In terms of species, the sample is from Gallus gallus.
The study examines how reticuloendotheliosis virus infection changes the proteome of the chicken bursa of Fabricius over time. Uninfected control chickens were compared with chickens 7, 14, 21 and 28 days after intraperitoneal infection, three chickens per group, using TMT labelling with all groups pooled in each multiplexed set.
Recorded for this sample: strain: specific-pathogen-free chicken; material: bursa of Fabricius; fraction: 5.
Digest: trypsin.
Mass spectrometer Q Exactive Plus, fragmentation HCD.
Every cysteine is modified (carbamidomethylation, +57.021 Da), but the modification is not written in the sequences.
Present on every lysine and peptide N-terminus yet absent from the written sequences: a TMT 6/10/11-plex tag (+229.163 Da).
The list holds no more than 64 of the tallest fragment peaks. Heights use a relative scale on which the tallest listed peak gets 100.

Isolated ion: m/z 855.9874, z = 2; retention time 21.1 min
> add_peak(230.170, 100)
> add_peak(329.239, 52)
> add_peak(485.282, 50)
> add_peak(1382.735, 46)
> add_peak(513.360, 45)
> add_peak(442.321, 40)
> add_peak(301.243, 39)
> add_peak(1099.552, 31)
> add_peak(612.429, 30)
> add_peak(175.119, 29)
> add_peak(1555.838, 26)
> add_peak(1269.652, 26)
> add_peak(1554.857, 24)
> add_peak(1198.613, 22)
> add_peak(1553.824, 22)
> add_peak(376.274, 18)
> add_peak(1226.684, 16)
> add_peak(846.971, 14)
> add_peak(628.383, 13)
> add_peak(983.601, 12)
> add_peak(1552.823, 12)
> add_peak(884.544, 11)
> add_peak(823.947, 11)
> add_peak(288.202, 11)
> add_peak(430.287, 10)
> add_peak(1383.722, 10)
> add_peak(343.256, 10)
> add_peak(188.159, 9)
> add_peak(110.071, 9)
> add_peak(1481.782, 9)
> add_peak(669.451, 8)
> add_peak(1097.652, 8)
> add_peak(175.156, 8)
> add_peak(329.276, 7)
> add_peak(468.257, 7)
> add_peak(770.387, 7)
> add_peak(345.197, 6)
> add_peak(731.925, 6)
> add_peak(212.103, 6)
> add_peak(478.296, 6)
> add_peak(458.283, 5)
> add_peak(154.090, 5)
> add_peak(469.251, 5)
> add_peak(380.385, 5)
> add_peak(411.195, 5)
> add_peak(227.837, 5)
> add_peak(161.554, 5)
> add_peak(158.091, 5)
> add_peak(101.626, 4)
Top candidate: VLAVGSQVNEPNVR
Probability: 0.99
Precursor mass error: -1.4 ppm
Cleavages seen: 10 of 13
Organism: Gallus gallus
Measured neutral mass: 1709.960 Da
Specificity: one end was not made by the enzyme
Stretches of unproven order: S6-Q7, P11-V13
Explained peaks: 175.12 y1, 485.28 y4, 1099.55 y10, 1198.61 y11, 1269.65 y12, 1382.74 y13, 329.24 b1, 442.32 b2, 513.36 b3, 612.43 b4, 669.45 b5, 884.54 b7, 983.60 b8, 1097.65 b9, 1226.68 b10, 158.09 y1-NH3, 468.26 y4-NH3, 469.25 y8-H2O++, 301.24 a1, 846.97 precursor-H2O++, 212.10 int. PN, 230.17 intact tag